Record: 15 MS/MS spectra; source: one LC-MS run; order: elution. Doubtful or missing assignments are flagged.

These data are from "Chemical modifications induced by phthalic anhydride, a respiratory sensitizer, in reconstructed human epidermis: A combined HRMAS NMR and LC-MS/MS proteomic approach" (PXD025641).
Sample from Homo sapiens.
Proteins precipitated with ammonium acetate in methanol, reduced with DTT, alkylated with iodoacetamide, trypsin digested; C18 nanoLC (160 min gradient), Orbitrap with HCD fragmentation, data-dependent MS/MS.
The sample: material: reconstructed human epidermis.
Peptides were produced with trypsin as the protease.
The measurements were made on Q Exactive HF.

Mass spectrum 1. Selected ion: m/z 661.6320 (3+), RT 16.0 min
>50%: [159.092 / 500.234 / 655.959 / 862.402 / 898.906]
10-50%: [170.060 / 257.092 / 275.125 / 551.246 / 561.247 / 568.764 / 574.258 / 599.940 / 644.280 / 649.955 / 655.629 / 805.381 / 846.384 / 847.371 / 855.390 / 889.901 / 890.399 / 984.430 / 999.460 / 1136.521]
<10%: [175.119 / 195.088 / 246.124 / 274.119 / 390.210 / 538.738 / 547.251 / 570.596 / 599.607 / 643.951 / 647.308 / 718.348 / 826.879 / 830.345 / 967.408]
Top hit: WSGSASRN(deam)HHGSAQEQSR (confidence 80%); alternatively WSGSASR(cit)NHHGSAQEQSR (confidence 15%)
Organism: Homo sapiens
Observed mass: 1981.874 Da
Peak identities (best match): {"175.12": "y1", "390.21": "y3", "647.31": "y5", "718.35": "y6", "805.38": "y7", "862.40": "y8", "999.46": "y9", "500.23": "y9++", "1136.52": "y10", "568.76": "y10++", "826.88": "y15++", "855.39": "y16++", "570.60": "y16+++", "898.91": "y17++", "599.61": "y17+++", "274.12": "b2", "847.37": "b8", "984.43": "b9", "561.25": "b10++", "846.38": "y16-H2O++", "889.90": "y17-H2O++", "890.40": "y17-NH3++", "830.35": "b8-NH3", "967.41": "b9-NH3", "246.12": "a2", "655.63": "precursor-H2O+++", "655.96": "precursor-NH3+++", "195.09": "int(HG)", "275.13": "int(HH)", "159.09": "imm. W", "599.94": "y17+++ M+1"}

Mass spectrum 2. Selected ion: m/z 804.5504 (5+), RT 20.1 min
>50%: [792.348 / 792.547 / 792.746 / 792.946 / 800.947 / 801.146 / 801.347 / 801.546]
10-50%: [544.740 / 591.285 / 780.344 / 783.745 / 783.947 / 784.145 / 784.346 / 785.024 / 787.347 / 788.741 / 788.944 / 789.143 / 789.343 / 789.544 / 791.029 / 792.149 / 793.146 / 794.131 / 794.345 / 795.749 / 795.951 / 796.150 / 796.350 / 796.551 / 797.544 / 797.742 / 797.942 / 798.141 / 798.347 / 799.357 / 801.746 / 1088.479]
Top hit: Q(deam)GSYHEQSVDRSGHSGSHHSHTTSQGRSDASHGQSGSR selected as M+2 (confidence 25%); alternatively QGSYHEQSVDRSGHSGSHHSHTTSQGRSDASHGQSGSR selected as M+3 (confidence 15%); alternatively QGSYHEQ(deam)SVDRSGHSGSHHSHTTSQGRSDASHGQSGSR selected as M+2 (confidence 10%); alternatively QGSYHEQSVDRSGHSGSHHSHTTSQ(deam)GRSDASHGQSGSR selected as M+2 (confidence 10%)
Observed mass: 4017.716 Da (M+2 peak)
Peak identities (best match): {"591.29": "y6", "1088.48": "y11", "544.74": "y11++", "798.35": "y8-NH3", "799.36": "y8-NH3 M+1"}

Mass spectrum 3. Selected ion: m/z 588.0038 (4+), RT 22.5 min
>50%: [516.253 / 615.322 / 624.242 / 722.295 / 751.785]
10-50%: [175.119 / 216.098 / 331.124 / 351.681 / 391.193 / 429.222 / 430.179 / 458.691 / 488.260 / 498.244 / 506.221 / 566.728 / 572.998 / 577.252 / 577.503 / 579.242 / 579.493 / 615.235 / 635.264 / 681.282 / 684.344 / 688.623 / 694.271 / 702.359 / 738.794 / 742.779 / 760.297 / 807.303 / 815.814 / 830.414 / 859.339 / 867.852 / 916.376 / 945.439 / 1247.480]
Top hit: RQGSSVSQDR(cit)DSEGHSEDSER (confidence 90%)
Calculated mass: 2347.9861 Da
Matched intensity: 82%
Organism: Homo sapiens
Observed mass: 2347.986 Da
Order not shown by the fragments: R1-S4, S12-E13, S19-E20
Peak identities: {"175.12": "y1", "391.19": "y3", "506.22": "y4", "635.26": "y5", "722.30": "y6", "430.18": "y7++", "916.38": "y8", "458.69": "y8++", "566.73": "y10++", "1247.48": "y11", "624.24": "y11++", "760.30": "y13++", "867.85": "y15++", "429.22": "b4", "516.25": "b5", "615.32": "b6", "702.36": "b7", "351.68": "b7++", "830.41": "b8", "945.44": "b9", "615.24": "y11-H2O++", "694.27": "y12-NH3++", "751.79": "y13-NH3++", "815.81": "y14-NH3++", "498.24": "b5-H2O", "684.34": "b7-H2O", "488.26": "a5", "216.10": "int(SQ)", "331.12": "int(SQD)"}

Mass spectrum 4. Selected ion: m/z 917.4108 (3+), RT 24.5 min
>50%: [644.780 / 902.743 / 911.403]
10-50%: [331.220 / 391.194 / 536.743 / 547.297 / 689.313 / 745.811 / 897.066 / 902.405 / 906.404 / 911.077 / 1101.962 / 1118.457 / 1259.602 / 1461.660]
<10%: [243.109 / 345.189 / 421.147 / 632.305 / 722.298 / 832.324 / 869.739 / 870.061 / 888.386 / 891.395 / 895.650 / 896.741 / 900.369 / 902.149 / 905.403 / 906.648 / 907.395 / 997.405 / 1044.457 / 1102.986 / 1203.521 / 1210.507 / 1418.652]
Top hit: TSRPRGSSVSQ(deam)DSDSEGHSEDSERR selected as M+1 (confidence 85%); alternatively TSRPRGSSVSQDSDSEGHSEDSERR selected as M+2 (confidence 5%)
Calculated mass: 2748.1931 Da
Matched intensity: 47%
Organism: Homo sapiens
Observed mass: 2749.211 Da (M+1 peak)
Order not shown by the fragments: T1-R3, P4-D12, S13-D14, S15-E16, G17-E20, S22-E23
Peak identities (best match): {"331.22": "y2", "547.30": "y4", "536.74": "y9++", "644.78": "y11++", "745.81": "y13++", "345.19": "b3", "1259.60": "b12", "1461.66": "b14", "1044.46": "b20++", "1101.96": "b21++", "911.08": "precursor-H2O+++", "911.40": "precursor-NH3+++"}

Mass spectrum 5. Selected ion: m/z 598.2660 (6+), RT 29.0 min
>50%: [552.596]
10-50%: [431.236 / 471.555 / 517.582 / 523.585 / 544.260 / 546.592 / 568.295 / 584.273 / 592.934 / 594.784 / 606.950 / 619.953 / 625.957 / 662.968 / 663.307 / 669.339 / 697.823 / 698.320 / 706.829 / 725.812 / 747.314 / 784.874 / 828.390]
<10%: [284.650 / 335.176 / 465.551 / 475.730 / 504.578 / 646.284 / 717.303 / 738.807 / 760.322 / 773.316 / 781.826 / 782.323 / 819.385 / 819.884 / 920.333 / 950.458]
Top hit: TTGRRGSGHSEYSDSEGYSGVSHTHSGHTHGQAR selected as M+2 (confidence 90%)
Calculated mass: 3581.5765 Da
Matched intensity: 73%
Organism: Homo sapiens
Observed mass: 3583.552 Da (M+2 peak)
Order not shown by the fragments: T1-E16, S26-H28, G31-R34
Peak identities: {"431.24": "y4", "568.30": "y5", "284.65": "y5++", "669.34": "y6", "335.18": "y6++", "950.46": "y9", "475.73": "y9++", "544.26": "y10++", "594.78": "y11++", "663.31": "y12++", "706.83": "y13++", "471.56": "y13+++", "504.58": "y14+++", "784.87": "y15++", "523.59": "y15+++", "828.39": "y16++", "552.60": "y16+++", "606.95": "y17+++", "625.96": "y18+++", "697.82": "y13-H2O++", "698.32": "y13-NH3++", "819.39": "y16-H2O++", "819.88": "y16-NH3++"}

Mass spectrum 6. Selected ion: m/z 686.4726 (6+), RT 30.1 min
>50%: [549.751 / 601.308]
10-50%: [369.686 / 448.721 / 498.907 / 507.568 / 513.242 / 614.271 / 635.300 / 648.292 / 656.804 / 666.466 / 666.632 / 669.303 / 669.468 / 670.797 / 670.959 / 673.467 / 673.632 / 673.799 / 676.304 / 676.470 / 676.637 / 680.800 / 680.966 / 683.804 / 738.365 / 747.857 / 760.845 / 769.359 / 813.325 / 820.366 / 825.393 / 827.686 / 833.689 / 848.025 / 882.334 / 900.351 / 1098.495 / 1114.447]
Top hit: QGSYHEQSVDRSGHSGYHHSHTTPQ(deam)GRSDASHGQSGPR selected as M+1 (confidence 50%)
Observed mass: 4112.792 Da (M+1 peak)
Peak identities: {"601.31": "y6", "738.37": "y7", "369.69": "y7++", "825.39": "y8", "448.72": "y9++", "1098.50": "y11", "549.75": "y11++", "769.36": "y15++", "513.24": "y15+++", "760.85": "y15-NH3++", "813.33": "b7-NH3", "900.35": "b8-NH3", "1114.45": "b10-NH3"}

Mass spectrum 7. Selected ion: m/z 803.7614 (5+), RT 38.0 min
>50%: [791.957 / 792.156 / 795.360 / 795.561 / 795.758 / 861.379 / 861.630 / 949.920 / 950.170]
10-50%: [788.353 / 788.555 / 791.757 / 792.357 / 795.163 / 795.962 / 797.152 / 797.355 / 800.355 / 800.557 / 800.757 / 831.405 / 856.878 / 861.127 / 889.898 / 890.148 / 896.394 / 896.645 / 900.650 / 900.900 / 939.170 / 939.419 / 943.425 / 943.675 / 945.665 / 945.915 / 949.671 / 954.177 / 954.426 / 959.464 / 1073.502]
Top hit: TTGRRGSGHSESSDSEVHSWGSHTHSGHIQGQAGSQQR selected as M+2 (confidence 55%)
Observed mass: 4013.771 Da (M+2 peak)
Peak identities: {"831.41": "y8", "959.46": "y9", "1073.50": "y20++", "856.88": "b17-H2O++"}

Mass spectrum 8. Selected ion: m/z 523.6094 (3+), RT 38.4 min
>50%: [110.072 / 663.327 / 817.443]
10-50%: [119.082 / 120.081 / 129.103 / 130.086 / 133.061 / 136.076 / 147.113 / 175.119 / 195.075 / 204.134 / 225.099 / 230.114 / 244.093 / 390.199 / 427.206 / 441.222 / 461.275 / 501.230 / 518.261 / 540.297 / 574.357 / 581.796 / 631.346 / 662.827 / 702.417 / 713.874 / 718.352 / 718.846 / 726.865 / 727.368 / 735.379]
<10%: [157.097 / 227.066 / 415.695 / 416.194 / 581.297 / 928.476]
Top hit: VGR(cit)RPDQQLQGEGK (confidence 65%); alternatively VGRR(cit)PDQQLQGEGK (confidence 15%)
Organism: Homo sapiens
Observed mass: 1567.806 Da
Peak identities (best match): {"147.11": "y1", "204.13": "y2", "390.20": "y4", "518.26": "y5", "631.35": "y6", "735.38": "y13++", "157.10": "b2", "130.09": "y1-NH3", "501.23": "y5-NH3", "726.87": "y13-NH3++", "129.10": "a2", "244.09": "int(GEG)", "727.37": "y13-NH3++ M+1"}

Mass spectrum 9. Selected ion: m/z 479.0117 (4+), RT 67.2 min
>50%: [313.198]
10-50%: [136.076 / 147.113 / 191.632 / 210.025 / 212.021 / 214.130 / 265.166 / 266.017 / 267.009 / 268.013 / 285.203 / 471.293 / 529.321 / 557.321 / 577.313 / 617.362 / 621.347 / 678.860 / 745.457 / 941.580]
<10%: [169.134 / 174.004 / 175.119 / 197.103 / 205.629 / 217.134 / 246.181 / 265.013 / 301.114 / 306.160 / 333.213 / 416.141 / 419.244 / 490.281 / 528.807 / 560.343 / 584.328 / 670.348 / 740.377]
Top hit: GRVPFN(deam)GQDPVKGQVSVK (confidence 98%)
Calculated mass: 1912.0167 Da
Matched intensity: 63%
Organism: Homo sapiens
Observed mass: 1912.018 Da
Order not shown by the fragments: G1-R2, G7-Q8, P10-V11, Q14-V15
Peak identities: {"147.11": "y1", "246.18": "y2", "333.21": "y3", "560.34": "y5", "617.36": "y6", "745.46": "y7", "941.58": "y9", "471.29": "y9++", "528.81": "y10++", "621.35": "y12++", "678.86": "y13++", "214.13": "b2", "313.20": "b3", "205.63": "b4++", "557.32": "b5", "584.33": "y11-NH3++", "670.35": "y13-NH3++", "197.10": "b2-NH3", "285.20": "a3", "529.32": "a5", "301.11": "int(N(deam)GQ)", "416.14": "int(N(deam)GQD)"}

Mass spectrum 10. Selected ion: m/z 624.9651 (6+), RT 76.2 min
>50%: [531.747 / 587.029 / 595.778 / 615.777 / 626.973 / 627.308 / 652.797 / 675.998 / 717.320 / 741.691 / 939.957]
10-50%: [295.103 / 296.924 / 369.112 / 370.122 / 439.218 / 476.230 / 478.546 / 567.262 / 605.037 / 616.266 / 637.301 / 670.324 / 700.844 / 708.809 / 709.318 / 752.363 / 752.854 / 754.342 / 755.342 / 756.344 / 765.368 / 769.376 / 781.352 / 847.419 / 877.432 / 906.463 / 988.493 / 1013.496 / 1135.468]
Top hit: FGQGAHHAAGQAGNEAGRFGQGVHHGLSEGWKETEK selected as M+2 (confidence 80%); alternatively FGQGAHHAAGQAGNEAGRFGQ(deam)GVHHGLSEGWKETEK selected as M+1 (confidence 10%)
Organism: Homo sapiens
Observed mass: 3743.747 Da (M+2 peak)
Peak identities (best match): {"877.43": "y7", "439.22": "y7++", "700.84": "y12++", "769.38": "y13++", "847.42": "y15++", "939.96": "y17++", "626.97": "y17+++", "1013.50": "y18++", "676.00": "y18+++", "531.75": "b11++", "567.26": "b12++", "595.78": "b13++", "652.80": "b14++", "717.32": "b15++", "478.55": "b15+++", "781.35": "b17++", "988.49": "y8-H2O", "708.81": "b15-NH3++", "627.31": "y17+++ M+1"}

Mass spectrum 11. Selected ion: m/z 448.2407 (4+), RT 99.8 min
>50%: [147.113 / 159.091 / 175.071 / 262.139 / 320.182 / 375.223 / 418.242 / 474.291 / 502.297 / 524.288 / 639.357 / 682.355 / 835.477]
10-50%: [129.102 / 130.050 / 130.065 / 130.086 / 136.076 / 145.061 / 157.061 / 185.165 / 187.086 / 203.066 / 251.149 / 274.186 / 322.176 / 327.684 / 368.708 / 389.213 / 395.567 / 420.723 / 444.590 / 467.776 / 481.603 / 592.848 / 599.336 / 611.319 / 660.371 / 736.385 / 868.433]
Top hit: DSQQFHLVPVHLDRV (confidence 99%)
Calculated mass: 1788.9271 Da
Matched intensity: 37%
Organism: Homo sapiens
Observed mass: 1788.934 Da
Order not shown by the fragments: D1-S2, H6-L7, P9-V10, R14-V15
Peak identities: {"274.19": "y2", "389.21": "y3", "502.30": "y4", "639.36": "y5", "320.18": "y5++", "835.48": "y7", "418.24": "y7++", "467.78": "y8++", "592.85": "y10++", "395.57": "y10+++", "444.59": "y11+++", "203.07": "b2", "175.07": "a2"}

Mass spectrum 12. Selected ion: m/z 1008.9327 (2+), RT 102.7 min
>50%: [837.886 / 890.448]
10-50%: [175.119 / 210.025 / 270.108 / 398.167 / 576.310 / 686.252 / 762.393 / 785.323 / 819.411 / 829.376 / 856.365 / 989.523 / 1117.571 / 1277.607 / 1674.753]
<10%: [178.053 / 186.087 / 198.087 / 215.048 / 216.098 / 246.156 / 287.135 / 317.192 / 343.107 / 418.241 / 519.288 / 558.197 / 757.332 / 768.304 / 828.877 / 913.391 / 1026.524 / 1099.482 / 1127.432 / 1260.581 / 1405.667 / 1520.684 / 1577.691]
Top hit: C(pyrocam)AQPGDQC(cam)QVAGWGTTAAR (confidence 75%)
Observed mass: 2015.851 Da
Peak identities: {"175.12": "y1", "246.16": "y2", "317.19": "y3", "418.24": "y4", "519.29": "y5", "576.31": "y6", "762.39": "y7", "819.41": "y8", "890.45": "y9", "989.52": "y10", "1117.57": "y11", "1277.61": "y12", "1405.67": "y13", "1520.68": "y14", "1674.75": "y16", "837.89": "y16++", "215.05": "b2", "343.11": "b3", "1127.43": "b10", "1260.58": "y12-NH3", "828.88": "y16-H2O++", "829.38": "y16-NH3++", "270.11": "int(PGD)", "398.17": "int(QPGD)", "558.20": "int(PGDQC(cam))", "686.25": "int(PGDQC(cam)Q)"}

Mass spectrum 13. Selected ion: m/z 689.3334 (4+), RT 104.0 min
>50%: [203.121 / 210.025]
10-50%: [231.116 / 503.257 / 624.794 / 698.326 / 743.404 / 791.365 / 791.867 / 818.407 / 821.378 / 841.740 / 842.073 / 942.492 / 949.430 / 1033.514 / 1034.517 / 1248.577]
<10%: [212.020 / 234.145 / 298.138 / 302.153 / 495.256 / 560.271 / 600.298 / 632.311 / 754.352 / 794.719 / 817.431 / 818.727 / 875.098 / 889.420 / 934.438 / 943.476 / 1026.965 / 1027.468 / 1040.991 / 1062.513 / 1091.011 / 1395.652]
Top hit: MVAASIKDGEAVWFGC(cam)DVGKHFNSK selected as M+1 (confidence 90%)
Calculated mass: 2752.3101 Da
Matched intensity: 46%
Organism: Homo sapiens
Observed mass: 2753.304 Da (M+1 peak)
Order not shown by the fragments: M1-V2, A4-I6, D8-V12, G15-V18, G19-K20, F22-N23, S24-K25
Peak identities: {"234.15": "y2", "495.26": "y4", "632.31": "y5", "817.43": "y7", "1248.58": "y11", "624.79": "y11++", "1395.65": "y12", "698.33": "y12++", "791.37": "y13++", "1026.97": "y18++", "1091.01": "y19++", "841.74": "y23+++", "231.12": "b2", "302.15": "b3", "203.12": "a2", "791.87": "y13++ M+1", "842.07": "y23+++ M+1", "1027.47": "y18++ M+1"}

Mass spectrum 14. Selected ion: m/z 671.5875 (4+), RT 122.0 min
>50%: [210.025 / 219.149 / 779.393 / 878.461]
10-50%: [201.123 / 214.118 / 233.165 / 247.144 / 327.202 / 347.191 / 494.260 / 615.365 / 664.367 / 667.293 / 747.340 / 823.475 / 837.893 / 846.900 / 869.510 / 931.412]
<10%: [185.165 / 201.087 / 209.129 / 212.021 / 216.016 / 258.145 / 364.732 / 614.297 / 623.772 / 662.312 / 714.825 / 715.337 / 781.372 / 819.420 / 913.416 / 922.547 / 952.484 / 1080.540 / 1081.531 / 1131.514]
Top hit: VFSDINASHKDYDLSIVN(deam)GLFAEK (confidence 90%)
Calculated mass: 2682.3177 Da
Matched intensity: 44%
Organism: Homo sapiens
Observed mass: 2682.321 Da
Order not shown by the fragments: V1-F2, S3-S15, G19-L20, A22-K24
Peak identities: {"347.19": "y3", "494.26": "y4", "664.37": "y6", "779.39": "y7", "878.46": "y8", "247.14": "b2", "846.90": "b15++", "258.15": "y2-H2O", "837.89": "b15-H2O++", "219.15": "a2", "201.09": "int(AE)", "201.12": "int(LS)"}

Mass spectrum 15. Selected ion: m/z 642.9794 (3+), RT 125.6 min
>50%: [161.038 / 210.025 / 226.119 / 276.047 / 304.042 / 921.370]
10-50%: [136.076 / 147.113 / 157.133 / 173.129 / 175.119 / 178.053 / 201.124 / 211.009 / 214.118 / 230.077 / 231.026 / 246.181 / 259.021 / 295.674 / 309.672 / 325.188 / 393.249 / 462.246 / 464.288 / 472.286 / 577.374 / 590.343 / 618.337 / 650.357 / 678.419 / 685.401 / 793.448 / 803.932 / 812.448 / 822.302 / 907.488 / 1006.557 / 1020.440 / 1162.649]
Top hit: C(cam)C(cam)PQ(-nh3)VHGVVNDTIAFVK (confidence 70%)
Observed mass: 1925.916 Da
Peak identities: {"147.11": "y1", "246.18": "y2", "393.25": "y3", "464.29": "y4", "577.37": "y5", "678.42": "y6", "793.45": "y7", "907.49": "y8", "1006.56": "y9", "1162.65": "y11", "650.36": "y12++", "803.93": "y15++", "822.30": "b7", "921.37": "b8", "1020.44": "b9"}